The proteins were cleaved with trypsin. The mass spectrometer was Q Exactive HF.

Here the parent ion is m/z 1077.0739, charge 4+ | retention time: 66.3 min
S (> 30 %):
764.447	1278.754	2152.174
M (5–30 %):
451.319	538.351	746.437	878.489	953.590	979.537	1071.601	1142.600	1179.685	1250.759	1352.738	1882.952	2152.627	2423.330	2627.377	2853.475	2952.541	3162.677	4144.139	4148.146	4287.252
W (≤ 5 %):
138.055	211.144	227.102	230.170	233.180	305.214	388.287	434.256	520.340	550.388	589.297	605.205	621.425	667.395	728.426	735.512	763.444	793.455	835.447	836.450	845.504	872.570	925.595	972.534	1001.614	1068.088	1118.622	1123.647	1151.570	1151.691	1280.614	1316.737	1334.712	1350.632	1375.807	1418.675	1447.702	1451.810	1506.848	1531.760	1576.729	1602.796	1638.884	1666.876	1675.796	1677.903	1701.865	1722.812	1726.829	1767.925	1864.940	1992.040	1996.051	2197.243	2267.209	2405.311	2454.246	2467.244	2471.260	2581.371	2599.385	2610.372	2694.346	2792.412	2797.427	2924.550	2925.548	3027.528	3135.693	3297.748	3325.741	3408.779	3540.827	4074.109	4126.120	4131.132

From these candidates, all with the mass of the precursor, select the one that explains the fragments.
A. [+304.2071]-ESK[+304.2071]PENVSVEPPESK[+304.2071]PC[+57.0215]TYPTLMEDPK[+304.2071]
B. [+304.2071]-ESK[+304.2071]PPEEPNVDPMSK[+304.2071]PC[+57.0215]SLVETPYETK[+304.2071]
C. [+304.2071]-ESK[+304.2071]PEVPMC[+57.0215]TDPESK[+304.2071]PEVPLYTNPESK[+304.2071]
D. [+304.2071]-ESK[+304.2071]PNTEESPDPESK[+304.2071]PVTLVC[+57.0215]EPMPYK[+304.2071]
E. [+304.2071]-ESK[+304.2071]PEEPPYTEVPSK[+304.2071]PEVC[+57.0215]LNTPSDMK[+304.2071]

[+304.2071]-ESK[+304.2071]PEVPMC[+57.0215]TDPESK[+304.2071]PEVPLYTNPESK[+304.2071] (C).

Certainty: 99%
Explained peaks: 305.21 = intact tag; 434.26 = b1; 451.32 = y1; 520.34 = y2-H2O; 538.35 = y2; 589.30 = PLYTN internal; 605.21 = PMC[+57.0215]TD internal; 667.40 = y3; 746.44 = y4-H2O; 764.45 = y4; 878.49 = y5; 925.60 = a3; 953.59 = b3; 972.53 = PESK[+304.2071]PE internal; 979.54 = y6; 1142.60 = y7; 1151.69 = a5; 1179.69 = b5; 1250.76 = a6; 1278.75 = b6; 1352.74 = y9; 1375.81 = b7; 1451.81 = y10; 1506.85 = b8; 1638.88 = a9; 1666.88 = b9; 1677.90 = y12; 1767.93 = b10; 1864.94 = b11-H2O; 1882.95 = b11; 2197.24 = y14; 2405.31 = y16-H2O; 2423.33 = y16; 2610.37 = b15-H2O; 3027.53 = y21